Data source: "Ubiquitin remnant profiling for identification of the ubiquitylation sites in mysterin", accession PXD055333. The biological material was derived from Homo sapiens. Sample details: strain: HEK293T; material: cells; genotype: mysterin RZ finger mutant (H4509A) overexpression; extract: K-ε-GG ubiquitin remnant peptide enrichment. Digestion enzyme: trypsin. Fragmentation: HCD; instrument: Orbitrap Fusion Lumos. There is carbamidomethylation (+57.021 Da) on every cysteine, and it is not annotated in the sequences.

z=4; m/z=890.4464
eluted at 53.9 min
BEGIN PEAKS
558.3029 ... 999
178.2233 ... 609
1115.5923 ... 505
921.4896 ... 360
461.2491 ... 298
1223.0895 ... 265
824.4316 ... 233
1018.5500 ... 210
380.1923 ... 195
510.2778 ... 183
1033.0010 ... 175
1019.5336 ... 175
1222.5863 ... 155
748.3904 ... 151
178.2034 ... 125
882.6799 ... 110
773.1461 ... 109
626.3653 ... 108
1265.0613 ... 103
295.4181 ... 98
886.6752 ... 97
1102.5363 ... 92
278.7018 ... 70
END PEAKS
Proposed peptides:
1. GAAK[GG]AIASASASASGPCVHQQPPGQPPPPQLSSHR (confidence 0.60)
2. another sequence or form (confidence 0.40)
Neutral mass: 3557.756 Da
Fragment assignments:
BEGIN PEAKS
558.3029 ... 999 [y10++]
178.2233 ... 609 [unassigned]
1115.5923 ... 505 [y10]
921.4896 ... 360 [y8]
461.2491 ... 298 [y8++]
1223.0895 ... 265 [b25++ M+1]
824.4316 ... 233 [y7]
1018.5500 ... 210 [y9]
380.1923 ... 195 [int(QPPG)]
510.2778 ... 183 [unassigned]
1033.0010 ... 175 [b21++]
1019.5336 ... 175 [unassigned]
1222.5863 ... 155 [b25++]
748.3904 ... 151 [unassigned]
178.2034 ... 125 [unassigned]
882.6799 ... 110 [unassigned]
773.1461 ... 109 [unassigned]
626.3653 ... 108 [b6]
1265.0613 ... 103 [unassigned]
295.4181 ... 98 [unassigned]
886.6752 ... 97 [unassigned]
1102.5363 ... 92 [unassigned]
278.7018 ... 70 [unassigned]
END PEAKS